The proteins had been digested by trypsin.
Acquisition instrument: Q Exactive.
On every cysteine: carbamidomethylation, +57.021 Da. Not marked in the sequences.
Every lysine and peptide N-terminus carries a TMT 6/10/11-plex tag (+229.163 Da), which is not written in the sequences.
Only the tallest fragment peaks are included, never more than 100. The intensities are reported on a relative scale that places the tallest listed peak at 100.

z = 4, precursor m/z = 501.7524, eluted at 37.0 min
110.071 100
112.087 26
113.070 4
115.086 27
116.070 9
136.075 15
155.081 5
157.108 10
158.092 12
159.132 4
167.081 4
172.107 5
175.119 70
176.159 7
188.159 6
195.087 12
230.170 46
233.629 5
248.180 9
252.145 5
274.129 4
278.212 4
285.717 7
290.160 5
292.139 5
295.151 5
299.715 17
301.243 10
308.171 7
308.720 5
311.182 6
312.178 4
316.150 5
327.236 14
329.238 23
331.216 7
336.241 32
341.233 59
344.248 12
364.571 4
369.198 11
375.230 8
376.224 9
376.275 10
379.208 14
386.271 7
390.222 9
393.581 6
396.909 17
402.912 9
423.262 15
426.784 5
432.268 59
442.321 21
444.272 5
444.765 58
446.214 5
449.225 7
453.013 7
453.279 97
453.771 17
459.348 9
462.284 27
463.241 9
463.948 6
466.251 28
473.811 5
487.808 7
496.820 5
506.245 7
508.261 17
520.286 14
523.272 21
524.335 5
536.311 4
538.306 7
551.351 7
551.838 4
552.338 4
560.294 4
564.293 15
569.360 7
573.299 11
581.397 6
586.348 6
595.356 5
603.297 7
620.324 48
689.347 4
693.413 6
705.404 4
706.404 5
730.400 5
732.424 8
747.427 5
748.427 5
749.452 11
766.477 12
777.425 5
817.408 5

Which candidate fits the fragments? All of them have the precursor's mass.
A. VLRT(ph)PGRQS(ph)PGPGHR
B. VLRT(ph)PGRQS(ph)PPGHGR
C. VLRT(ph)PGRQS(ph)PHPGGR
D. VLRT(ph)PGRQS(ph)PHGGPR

A.

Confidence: 99%
Ions assigned: 110.071 = immonium H; 112.087 = immonium R-NH3; 157.108 = y1-H2O; 158.092 = y1-NH3; 175.119 = y1; 230.170 = cleaved tag; 233.629 = y4²⁺; 292.139 = internal PGH; 295.151 = y2-NH3; 299.715 = b3²⁺; 301.243 = a1; 311.182 = internal PGR; 312.178 = y2; 329.238 = b1; 341.233 = b4-H3PO4²⁺; 369.198 = y3; 390.222 = b4²⁺; 442.321 = b2; 446.214 = internal PGPGH; 449.225 = y4-NH3; 466.251 = y4; 506.245 = y5-NH3; 523.272 = y5; 564.293 = y11-H3PO4²⁺; 581.397 = b3-NH3; 603.297 = y6-NH3; 620.324 = y6; 689.347 = y7-H3PO4; 817.408 = y8-H3PO4